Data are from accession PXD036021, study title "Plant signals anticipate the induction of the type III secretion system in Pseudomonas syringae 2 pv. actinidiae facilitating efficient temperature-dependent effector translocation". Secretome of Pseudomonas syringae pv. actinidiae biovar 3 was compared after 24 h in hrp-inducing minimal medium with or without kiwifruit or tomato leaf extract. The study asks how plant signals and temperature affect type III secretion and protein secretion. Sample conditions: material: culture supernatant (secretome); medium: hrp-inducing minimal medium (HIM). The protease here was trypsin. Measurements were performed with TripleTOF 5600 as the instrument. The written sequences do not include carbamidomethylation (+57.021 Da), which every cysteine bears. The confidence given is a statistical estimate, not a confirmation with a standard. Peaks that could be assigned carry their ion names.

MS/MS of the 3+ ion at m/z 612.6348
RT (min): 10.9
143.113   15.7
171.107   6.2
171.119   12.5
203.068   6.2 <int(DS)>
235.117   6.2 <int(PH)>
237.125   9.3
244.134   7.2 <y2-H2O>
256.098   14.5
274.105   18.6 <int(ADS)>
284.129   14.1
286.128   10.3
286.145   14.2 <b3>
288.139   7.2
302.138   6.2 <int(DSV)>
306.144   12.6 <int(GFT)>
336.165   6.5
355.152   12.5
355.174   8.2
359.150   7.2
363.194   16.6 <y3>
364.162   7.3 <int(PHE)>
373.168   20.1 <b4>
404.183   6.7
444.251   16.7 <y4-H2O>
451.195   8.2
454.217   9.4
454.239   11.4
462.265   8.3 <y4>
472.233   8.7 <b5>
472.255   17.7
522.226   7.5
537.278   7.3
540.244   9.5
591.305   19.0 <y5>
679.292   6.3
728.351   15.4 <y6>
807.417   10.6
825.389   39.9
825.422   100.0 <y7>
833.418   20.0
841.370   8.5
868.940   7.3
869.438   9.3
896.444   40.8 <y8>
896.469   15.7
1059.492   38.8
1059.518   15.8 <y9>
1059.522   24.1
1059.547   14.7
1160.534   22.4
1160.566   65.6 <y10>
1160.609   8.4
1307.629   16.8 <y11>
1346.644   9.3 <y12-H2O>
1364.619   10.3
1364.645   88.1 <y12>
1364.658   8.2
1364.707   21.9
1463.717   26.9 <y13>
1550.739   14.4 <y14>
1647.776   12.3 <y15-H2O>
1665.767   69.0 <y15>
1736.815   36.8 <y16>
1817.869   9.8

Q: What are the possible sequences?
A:
1. VADSVGFTYAPHEVTDK: 99%

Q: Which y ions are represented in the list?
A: y3, y4, y5, y6, y7, y8, y9, y10, y11, y12, y13, y14, y15 and y16.

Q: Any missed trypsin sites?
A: None present.

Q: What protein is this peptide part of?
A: Sugar ABC transporter substrate-binding protein (YA0595_06975, A0AAW4DXH0), residues 280 to 296 (shared; other genes: 5).

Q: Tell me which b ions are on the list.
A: b3, b4 and b5.